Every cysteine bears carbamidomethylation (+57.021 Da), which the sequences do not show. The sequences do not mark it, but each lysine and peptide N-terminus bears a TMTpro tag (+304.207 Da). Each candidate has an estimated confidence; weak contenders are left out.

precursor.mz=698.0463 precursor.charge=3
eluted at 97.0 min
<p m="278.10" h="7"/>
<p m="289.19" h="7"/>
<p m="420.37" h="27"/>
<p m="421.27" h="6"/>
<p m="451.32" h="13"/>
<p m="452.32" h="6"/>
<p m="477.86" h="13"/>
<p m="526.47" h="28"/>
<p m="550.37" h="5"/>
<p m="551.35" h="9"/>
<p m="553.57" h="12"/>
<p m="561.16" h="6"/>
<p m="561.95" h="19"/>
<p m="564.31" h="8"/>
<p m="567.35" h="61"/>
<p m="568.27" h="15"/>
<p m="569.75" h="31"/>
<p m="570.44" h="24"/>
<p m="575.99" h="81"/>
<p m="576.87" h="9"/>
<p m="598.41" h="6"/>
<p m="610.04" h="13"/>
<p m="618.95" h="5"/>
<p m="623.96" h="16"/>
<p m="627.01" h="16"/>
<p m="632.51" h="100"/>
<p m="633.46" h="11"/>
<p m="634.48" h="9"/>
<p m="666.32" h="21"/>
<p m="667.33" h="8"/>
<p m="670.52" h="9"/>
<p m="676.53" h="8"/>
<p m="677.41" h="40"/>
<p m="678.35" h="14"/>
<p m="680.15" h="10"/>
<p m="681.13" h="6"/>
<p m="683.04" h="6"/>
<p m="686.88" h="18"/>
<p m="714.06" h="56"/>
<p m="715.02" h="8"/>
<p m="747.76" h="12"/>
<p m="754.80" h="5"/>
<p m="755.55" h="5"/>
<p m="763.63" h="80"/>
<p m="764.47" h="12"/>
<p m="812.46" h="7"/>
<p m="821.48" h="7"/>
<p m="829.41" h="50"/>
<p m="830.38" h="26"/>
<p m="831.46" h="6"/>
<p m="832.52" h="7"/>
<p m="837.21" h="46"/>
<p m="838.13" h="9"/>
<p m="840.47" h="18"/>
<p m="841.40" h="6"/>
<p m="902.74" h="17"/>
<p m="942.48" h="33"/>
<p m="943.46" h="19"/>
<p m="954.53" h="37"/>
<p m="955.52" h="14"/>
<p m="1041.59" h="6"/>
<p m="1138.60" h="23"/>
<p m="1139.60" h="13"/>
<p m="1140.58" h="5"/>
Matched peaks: 289.19 y2 +NR | 567.35 y4 +FM | 666.32 y5 +V | 829.41 y6 +Y | 942.48 y7 +I | 1041.59 y8 +V | 1138.60 y9 +P | 569.75 y9^2 | 627.01 y10^2 +N | 564.31 b3 +SAT | 677.41 b4 +I | 840.47 b5 +Y | 954.53 b6 +N | 477.86 b6^2 | 526.47 b7^2 +P | 575.99 b8^2 +V | 632.51 b9^2 +I | 714.06 b10^2 +Y | 763.63 b11^2 +V | 837.21 b12^2 +F | 902.74 b13^2 +M | 568.27 y4 13C | 667.33 y5 13C | 678.35 b4 13C | 830.38 y6 13C | 841.40 b5 13C | 943.46 y7 13C | 955.52 b6 13C | 1139.60 y9 13C
Candidate: SATIYNPVIYVFMNR
Match probability: 0.99
Alternative assignments: none
Modified residues: only the fixed ones
Calculated mass: 2091.1148 Da
Precursor mass error: +1.1 ppm
Backbone bonds with an ion: 11 of 14
Measured neutral mass: 2091.117 Da

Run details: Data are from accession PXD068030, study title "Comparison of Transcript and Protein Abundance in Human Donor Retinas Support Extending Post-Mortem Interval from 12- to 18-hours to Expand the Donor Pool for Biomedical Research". Biological source: Homo sapiens. Experimental condition: material: retina (macular punch inferior to fovea); mixed in multiplex: post-mortem interval 12 h and 18 h, 7 donors; fraction: high pH fraction 34% acetonitrile. Cleaved with trypsin. Acquisition details: instrument Orbitrap Eclipse, fragmentation CID. Fragment m/z values are accurate only to about 0.5.